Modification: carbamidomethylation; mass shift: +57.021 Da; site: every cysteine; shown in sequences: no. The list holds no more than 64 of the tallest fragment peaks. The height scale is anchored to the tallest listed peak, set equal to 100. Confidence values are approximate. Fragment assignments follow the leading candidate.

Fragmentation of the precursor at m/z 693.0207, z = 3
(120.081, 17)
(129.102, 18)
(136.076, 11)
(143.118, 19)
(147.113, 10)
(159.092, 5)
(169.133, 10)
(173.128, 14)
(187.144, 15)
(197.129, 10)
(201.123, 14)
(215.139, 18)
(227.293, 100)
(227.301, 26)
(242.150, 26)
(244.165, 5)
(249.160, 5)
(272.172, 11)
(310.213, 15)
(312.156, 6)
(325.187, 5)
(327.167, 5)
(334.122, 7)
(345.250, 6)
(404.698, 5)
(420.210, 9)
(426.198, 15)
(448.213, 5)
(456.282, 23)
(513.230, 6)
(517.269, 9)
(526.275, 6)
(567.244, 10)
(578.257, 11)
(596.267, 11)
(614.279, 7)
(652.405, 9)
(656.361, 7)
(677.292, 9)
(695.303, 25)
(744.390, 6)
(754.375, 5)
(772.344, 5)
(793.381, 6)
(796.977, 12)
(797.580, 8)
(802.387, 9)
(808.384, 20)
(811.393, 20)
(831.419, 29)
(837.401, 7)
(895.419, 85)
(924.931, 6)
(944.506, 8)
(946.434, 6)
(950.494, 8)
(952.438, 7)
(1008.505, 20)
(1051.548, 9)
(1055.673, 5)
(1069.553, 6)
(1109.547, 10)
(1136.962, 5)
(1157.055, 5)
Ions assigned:
895.419: y8
831.419: y8-CH4SO
242.150: internal-LQ
695.303: y6
456.282: b4
1008.505: y9
808.384: y7
811.393: y15++
215.139: b2
129.102: y1-H2O
187.144: a2
310.213: b3-H2O
426.198: internal-PVDN
173.128: internal-IS-CO
201.123: internal-IS
147.113: y1
1109.547: y10
567.244: y5
197.129: b2-H2O
652.405: b6
420.210: y4
677.292: y6-H2O
1051.548: b10-H2O
802.387: y15-H2O++
944.506: y9-CH4SO
950.494: b9-H2O
614.279: internal-PVDNST
513.230: internal-PVDNS
312.156: internal-PVD
1069.553: b10
744.390: y7-CH4SO
448.213: y8++
404.698: y7++
325.187: internal-QPV
Call: LTLQPVDNSTISLQM[Oxidation]GTN[Deamidated]K
Certainty: 95%
Theoretical neutral mass: 2076.0409 Da
Mass error: -0.3 ppm
Source protein: Calponin-3 (CNN3, Q15417)
Position in protein: 233-251
Precursor neutral mass: 2076.040 Da
Residues whose order the peaks leave open: L1-T2, L3-Q4, P5-V6, D7-S9, G16-N18

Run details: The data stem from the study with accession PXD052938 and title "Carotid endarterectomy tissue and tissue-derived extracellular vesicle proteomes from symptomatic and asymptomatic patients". Source organism: Homo sapiens. Digested with trypsin. Tandem mass spectra were obtained on Orbitrap Exploris 480 by means of HCD fragmentation.